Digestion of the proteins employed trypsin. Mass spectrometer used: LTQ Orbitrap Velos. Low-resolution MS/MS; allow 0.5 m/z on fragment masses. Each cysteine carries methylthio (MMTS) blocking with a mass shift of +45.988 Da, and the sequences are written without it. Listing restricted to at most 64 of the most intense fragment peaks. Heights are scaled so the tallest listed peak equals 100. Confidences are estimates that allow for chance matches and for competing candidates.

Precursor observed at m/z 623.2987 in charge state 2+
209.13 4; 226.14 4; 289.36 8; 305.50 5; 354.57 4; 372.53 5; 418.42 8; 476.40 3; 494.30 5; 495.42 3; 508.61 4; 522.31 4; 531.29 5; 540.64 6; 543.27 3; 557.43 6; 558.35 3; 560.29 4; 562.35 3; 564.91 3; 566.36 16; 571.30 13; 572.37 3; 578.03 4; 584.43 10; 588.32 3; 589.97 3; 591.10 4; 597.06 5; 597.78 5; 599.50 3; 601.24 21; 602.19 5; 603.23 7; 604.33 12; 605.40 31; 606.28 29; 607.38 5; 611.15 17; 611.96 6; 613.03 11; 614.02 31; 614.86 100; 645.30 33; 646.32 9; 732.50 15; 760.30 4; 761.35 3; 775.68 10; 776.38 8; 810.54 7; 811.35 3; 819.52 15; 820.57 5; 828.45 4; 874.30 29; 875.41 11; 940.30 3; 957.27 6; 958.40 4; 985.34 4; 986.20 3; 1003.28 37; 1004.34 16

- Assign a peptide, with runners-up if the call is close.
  {"NKENDNIENR": "probable"}

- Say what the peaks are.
  226.14 (b2-NH3) | 289.36 (y2) | 418.42 (y3) | 531.29 (y4) | 566.36 (y9²⁺) | 601.24 (b5) | 602.19 (b5 13C) | 614.02 (precursor-H2O²⁺) | 645.30 (y5) | 646.32 (y5 13C) | 760.30 (y6) | 828.45 (b7) | 874.30 (y7) | 875.41 (y7 13C) | 940.30 (b8-NH3) | 957.27 (b8) | 958.40 (b8 13C) | 985.34 (y8-H2O) | 1003.28 (y8) | 1004.34 (y8 13C)